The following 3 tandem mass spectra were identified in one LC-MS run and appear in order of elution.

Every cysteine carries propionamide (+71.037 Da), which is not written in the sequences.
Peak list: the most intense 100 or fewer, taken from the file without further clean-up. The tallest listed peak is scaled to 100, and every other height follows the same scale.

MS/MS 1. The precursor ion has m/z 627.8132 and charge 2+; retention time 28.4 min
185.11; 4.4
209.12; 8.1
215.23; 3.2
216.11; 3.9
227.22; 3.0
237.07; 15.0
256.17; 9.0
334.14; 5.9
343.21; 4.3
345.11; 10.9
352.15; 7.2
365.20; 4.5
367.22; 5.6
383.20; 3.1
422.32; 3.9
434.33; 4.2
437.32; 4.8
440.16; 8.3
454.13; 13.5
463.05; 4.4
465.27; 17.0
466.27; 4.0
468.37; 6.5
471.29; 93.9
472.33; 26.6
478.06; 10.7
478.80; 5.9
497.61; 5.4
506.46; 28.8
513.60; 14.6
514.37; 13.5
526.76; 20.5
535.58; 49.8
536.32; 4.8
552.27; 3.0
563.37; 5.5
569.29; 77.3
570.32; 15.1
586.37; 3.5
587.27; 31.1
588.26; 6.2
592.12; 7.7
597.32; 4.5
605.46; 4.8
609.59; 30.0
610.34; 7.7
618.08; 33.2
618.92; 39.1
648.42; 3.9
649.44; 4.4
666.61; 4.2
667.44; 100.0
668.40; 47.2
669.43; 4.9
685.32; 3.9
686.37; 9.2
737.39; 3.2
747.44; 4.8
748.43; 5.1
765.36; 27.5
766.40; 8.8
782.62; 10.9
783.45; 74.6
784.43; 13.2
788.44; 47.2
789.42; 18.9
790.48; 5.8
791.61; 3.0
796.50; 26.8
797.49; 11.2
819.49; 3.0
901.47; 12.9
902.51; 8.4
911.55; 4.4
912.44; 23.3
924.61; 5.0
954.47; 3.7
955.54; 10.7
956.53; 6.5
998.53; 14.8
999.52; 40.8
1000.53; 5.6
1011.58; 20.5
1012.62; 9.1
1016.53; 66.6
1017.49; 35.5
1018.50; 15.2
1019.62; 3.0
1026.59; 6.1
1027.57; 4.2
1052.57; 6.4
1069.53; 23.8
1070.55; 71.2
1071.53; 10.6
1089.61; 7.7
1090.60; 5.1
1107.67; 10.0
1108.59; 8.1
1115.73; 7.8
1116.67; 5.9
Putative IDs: {"AIASEN[+0.9840]VTTGYK": "99%"}
Modifications: deamidation on N6
Peak assignments: 367.22 is y3 | 468.37 is y4 | 569.29 is y5 | 668.40 is y6 | 783.45 is y7 | 912.44 is y8 | 999.52 is y9 | 1070.55 is y10 | 185.11 is b2 | 256.17 is b3 | 343.21 is b4 | 587.27 is b6 | 686.37 is b7 | 1108.59 is b11 | 552.27 is y5-NH3 | 1052.57 is y10-H2O | 618.92 is p-H2O 2+ | 588.26 is b6 13C | 784.43 is y7 13C | 1000.53 is y9 13C | 1071.53 is y10 13C

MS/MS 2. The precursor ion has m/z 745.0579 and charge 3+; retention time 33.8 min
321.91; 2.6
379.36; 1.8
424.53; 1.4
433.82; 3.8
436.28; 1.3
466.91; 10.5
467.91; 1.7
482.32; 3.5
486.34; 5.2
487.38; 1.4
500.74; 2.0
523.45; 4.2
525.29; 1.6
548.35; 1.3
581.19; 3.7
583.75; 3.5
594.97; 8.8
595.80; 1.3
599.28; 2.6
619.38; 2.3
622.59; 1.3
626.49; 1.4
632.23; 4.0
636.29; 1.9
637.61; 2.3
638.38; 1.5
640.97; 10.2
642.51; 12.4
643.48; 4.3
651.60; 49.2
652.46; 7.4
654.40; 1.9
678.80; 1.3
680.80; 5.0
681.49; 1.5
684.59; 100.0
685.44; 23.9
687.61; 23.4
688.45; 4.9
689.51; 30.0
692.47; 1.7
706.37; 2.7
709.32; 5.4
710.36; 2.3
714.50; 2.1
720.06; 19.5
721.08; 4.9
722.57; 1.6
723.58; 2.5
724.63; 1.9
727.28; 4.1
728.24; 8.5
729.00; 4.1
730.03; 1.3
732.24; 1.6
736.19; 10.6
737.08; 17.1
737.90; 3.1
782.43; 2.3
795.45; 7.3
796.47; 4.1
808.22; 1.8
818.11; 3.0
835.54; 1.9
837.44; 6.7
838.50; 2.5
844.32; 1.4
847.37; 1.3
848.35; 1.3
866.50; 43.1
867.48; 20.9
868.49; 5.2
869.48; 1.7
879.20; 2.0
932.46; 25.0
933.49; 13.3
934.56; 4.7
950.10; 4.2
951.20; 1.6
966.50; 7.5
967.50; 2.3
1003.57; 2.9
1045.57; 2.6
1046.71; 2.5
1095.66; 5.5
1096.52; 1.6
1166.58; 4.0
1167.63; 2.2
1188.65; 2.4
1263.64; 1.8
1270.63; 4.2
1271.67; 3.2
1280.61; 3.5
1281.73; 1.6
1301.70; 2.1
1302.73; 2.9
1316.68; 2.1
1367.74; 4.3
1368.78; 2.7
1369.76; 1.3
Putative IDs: {"RQGQEPVAPPQLPESAAAASTK": "99%"}
Modifications: none; Termini: one end was not made by the enzyme
Peak assignments: 619.38 is y7 | 706.37 is y8 | 932.46 is y10 | 466.91 is y10 2+ | 1045.57 is y11 | 523.45 is y11 2+ | 1270.63 is y13 | 1367.74 is y14 | 684.59 is y14 2+ | 720.06 is y15 2+ | 818.11 is y17 2+ | 599.28 is b5 | 795.45 is b7 | 866.50 is b8 | 1188.65 is b11 | 594.97 is b11 2+ | 1301.70 is b12 | 651.60 is b12 2+ | 950.10 is b19 2+ | 689.51 is y8-NH3 | 642.51 is b12-H2O 2+ | 796.47 is b7 13C | 867.48 is b8 13C | 933.49 is y10 13C | 1271.67 is y13 13C | 1368.78 is y14 13C

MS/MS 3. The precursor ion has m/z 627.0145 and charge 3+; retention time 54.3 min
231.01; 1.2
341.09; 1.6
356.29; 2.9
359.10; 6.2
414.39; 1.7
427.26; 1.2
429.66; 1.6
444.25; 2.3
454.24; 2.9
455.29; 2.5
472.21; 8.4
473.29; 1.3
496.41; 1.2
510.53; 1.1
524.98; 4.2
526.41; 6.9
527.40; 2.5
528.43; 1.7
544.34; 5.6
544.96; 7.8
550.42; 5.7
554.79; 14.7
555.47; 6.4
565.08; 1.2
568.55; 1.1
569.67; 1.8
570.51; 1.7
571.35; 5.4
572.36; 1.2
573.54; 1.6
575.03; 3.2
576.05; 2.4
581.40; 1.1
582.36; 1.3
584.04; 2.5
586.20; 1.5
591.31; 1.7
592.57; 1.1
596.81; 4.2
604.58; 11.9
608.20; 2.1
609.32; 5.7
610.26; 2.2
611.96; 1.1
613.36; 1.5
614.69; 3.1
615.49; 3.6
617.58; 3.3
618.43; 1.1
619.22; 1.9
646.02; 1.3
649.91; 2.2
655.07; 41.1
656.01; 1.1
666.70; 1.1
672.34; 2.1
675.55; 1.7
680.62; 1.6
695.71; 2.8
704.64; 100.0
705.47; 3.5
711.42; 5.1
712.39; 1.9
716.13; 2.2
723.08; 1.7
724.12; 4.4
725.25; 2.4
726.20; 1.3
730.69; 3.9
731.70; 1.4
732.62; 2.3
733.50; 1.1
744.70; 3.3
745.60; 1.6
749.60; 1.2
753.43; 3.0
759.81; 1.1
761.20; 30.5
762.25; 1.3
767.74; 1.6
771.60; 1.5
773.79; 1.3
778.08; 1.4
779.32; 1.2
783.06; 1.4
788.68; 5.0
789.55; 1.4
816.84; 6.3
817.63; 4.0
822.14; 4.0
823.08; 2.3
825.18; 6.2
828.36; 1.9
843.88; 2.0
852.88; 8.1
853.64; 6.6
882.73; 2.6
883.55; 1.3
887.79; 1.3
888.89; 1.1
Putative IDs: {"N[+0.9840]DQIVTVGGIHGTIINVK": "95%"}
Modifications: deamidation on N1
Peak assignments: 526.41 is y10 2+ | 554.79 is y11 2+ | 604.58 is y12 2+ | 655.07 is y13 2+ | 704.64 is y14 2+ | 761.20 is y15 2+ | 825.18 is y16 2+ | 359.10 is b3 | 472.21 is b4 | 571.35 is b5 | 672.34 is b6 | 596.81 is b12 2+ | 454.24 is b4-H2O | 753.43 is b7-H2O | 572.36 is b5 13C

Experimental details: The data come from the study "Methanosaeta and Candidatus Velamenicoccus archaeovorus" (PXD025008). Experimental condition: run type: fraction series; organism: Methanosaeta and Candidatus Velamenicoccus archaeovorus (enrichment culture); material: cells; medium: methanogenic medium with limonene as carbon source; extract: 10 000 S pellet (10kS cells); fraction: gel slice 10. Cleaved with trypsin. For these measurements the instrument was LTQ Orbitrap Velos and fragmentation was done by CID. The fragment scans are low resolution (about ±0.5 m/z).